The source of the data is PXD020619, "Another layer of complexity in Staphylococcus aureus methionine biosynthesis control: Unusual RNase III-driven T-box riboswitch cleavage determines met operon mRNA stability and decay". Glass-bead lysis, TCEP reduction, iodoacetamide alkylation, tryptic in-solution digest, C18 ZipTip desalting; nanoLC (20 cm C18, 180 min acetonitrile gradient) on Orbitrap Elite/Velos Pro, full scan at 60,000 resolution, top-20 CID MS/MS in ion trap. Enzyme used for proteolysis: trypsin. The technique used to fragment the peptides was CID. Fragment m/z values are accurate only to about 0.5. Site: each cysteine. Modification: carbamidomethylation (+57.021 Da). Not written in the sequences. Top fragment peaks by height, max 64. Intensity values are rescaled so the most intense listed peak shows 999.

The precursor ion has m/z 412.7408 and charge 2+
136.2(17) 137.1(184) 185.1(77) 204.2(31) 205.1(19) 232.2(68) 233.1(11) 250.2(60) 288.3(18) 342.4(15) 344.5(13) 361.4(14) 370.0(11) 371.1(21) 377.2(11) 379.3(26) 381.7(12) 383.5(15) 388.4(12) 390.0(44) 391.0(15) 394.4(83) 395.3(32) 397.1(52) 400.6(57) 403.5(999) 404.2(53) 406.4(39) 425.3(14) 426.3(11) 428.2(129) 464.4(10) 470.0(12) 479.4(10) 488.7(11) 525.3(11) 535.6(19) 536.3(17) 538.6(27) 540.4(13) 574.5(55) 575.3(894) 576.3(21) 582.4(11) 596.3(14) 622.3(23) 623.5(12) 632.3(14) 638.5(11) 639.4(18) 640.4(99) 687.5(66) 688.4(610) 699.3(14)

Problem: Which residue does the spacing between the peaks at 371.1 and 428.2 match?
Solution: Taking the difference yields 57.1, in agreement with glycine (G), residue mass 57.0.

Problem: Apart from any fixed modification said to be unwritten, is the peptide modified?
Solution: Yes. The peptide carries the following: a heavy SILAC label on K1 and a heavy SILAC label on R7.

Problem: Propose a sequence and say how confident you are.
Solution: K(+8.01)LFGADR(+10.01) (prob. 0.99)

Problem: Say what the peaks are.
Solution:
- 403.5: parent-H2O++
- 575.3: y5
- 688.4: y6
- 428.2: y4
- 640.4: b6
- 185.1: y1
- 232.2: b2-H2O
- 250.2: b2
- 397.1: b3
- 379.3: b3-H2O
- 622.3: b6-H2O
- 371.1: y3
- 576.3: y5 isotope
- 623.5: b6-H2O isotope

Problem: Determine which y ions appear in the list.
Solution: y1, y3, y4, y5 and y6.

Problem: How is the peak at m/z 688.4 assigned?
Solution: m/z 688.4 is due to y6, that is, the last 6 residues (LFGADR), charge 1+.

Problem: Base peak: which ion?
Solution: The signal at m/z 403.5 corresponds to parent-H2O++, namely the whole peptide after loss of water.